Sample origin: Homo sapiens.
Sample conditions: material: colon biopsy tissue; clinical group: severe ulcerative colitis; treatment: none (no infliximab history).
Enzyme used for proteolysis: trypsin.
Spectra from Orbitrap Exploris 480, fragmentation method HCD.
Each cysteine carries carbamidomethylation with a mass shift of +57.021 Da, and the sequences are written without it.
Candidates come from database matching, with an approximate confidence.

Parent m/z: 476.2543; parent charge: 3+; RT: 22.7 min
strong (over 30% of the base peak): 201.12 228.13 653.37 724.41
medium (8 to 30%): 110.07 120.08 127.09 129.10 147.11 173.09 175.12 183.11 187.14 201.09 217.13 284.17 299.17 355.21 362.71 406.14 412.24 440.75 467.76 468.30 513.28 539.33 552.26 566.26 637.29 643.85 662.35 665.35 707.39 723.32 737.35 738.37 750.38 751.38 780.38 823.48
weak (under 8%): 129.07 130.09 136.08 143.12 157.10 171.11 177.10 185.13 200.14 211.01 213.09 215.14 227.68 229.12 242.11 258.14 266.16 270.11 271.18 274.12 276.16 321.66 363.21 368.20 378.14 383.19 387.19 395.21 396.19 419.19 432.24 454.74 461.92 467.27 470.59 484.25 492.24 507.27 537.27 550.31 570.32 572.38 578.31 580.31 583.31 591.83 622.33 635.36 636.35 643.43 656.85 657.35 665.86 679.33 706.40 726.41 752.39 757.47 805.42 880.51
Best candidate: PFSNSHNALK(carb)LR (40%) / anything else (60%)
Measured neutral mass: 1425.741 Da
Peak annotations:
- 175.12: y1
- 572.38: y4
- 643.43: y5
- 757.47: y6
- 591.83: y10^2+
- 665.35: y11^2+
- 271.18: y2-17
- 583.31: y10-17^2+
- 656.85: y11-17^2+
- 419.19: b8-18^2+
- 217.13: a2
- 470.59: parent-17^3+
- 110.07: H immonium
- 120.08: F immonium
- 657.35: y11-17^2+ isotope